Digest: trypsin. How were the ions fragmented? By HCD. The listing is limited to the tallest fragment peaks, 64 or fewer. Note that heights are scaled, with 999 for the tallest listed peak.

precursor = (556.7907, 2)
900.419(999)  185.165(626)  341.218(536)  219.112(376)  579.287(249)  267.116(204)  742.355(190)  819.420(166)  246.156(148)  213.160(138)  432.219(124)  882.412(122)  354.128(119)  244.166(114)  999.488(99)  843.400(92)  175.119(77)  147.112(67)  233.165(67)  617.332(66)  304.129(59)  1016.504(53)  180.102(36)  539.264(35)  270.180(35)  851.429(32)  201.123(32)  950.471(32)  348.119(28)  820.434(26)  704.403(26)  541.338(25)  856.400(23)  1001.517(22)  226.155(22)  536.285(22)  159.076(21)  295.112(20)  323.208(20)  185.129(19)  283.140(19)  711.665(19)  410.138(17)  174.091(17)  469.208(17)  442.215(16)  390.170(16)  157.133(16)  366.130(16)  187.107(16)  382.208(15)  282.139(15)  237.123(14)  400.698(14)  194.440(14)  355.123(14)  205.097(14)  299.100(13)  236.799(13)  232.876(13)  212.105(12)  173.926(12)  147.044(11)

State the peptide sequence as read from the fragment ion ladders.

The precursor appears at m/z 556.7907 with charge 2+; its neutral mass is 1111.567 Da.

y ladder as read from the C-terminus, with water plus a proton (19.018) as the base:
y1 175.119: +156.101 = R
y2 246.156: +71.037 = A
y(n) 432.219: +186.063 = a mass that would fit W, or A + D, or E + G
y(n) 579.287: +147.068 = F
y(n) 742.355: +163.068 = Y
y(n) 843.400: +101.045 = T
y(n) 900.419: +57.019 = G
y(n) 999.488: +99.069 = V
Final y -> MH+: 113.09 = L/I

b ions: N-terminus first, starting mass one proton (1.007):
b2 213.160: +212.153 = a mass that would fit L/I + V
b3 270.180: +57.020 = G

The steps fix LVGTYF[gap 186.063]AR, where a mass stands for residues that they leave open. Any L could be I.

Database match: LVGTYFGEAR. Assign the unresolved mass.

186.063 Da is GE, whose residues add up to 186.064.
The whole peptide comes to 1111.566 Da, against 1111.567 measured.

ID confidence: near certain
Annotation:
- y1+, 175.119
- y2+, 246.156
- y4+, 432.219
- y5+, 579.287
- y6+, 742.355
- y7+, 843.400
- y8+, 900.419
- y9+, 999.488
- b2+, 213.160
- b3+, 270.180
- y8-H2O+, 882.412
- a2+, 185.165
- internal-GT, 159.076
- internal-FG, 205.097
- internal-GTYF, 469.208
Looks chimeric with: YMDYSLPPK (2+, m/z 557.27): y1+ 147.112, y2+ 244.166, b2+ 295.112, y3+ 341.218, b3+ 410.138, y7+ 819.420, y8+ 950.471